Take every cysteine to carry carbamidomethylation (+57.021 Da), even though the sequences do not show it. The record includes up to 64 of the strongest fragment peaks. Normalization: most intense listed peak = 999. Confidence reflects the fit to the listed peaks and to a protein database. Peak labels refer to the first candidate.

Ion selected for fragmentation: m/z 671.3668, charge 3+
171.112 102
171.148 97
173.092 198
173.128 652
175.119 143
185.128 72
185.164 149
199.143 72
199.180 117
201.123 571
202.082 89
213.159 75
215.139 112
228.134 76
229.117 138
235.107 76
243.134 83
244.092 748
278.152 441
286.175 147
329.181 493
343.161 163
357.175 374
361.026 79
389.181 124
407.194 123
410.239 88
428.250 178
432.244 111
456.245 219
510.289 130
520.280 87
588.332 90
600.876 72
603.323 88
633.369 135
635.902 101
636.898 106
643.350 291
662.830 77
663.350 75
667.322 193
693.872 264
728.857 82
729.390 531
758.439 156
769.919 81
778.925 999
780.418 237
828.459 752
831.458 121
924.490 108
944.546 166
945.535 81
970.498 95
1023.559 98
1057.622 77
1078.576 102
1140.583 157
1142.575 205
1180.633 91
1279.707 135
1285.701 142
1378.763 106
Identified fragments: 278.152 is y2 +MK, 407.194 is y3 +E, 520.280 is y4 +L, 633.369 is y5 +I, 1285.701 is y11, 643.350 is y11 2+, 693.872 is y12 2+ +T, 729.390 is y13 2+ +A, 778.925 is y14 2+ +V, 828.459 is y15 2+ +V, 244.092 is b3 +GAD, 357.175 is b4 +I, 456.245 is b5 +V, 389.181 is y3-H2O, 769.919 is y14-H2O 2+, 510.289 is b11-H2O 2+, 924.490 is b18-H2O 2+, 329.181 is a4, 428.250 is a5, 171.112 is int. VA, 171.148 is int. VV-CO, 173.092 is int. AT, 185.164 is int. IV-CO, 199.143 is int. VV, 201.123 is int. DI-CO, 213.159 is int. IV, 215.139 is int. LE-CO, 228.134 is int. LN, 229.117 is int. DI, 243.134 is int. LE, 343.161 is int. LND
Matches:
#1 GADIVVATPGRLNDILEMK (firm, 99%)
Chemical formula: C87H150N24O28S
Precursor mass error: +0.7 ppm
Intensity explained: 65%
Bond coverage: 10 of 18
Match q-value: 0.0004
Measured neutral mass: 2011.079 Da
Order not fixed by the main ion series: G1-D3, P9-D14, M18-K19

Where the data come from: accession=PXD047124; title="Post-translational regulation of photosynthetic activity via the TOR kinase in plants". Organism(s): Nicotiana benthamiana. The sample: material: leaf; treatment: AZD-8055 (TOR inhibitor); dose: 10 µM. Proteins were proteolysed with trypsin. MS/MS on Q Exactive, fragmentation by HCD.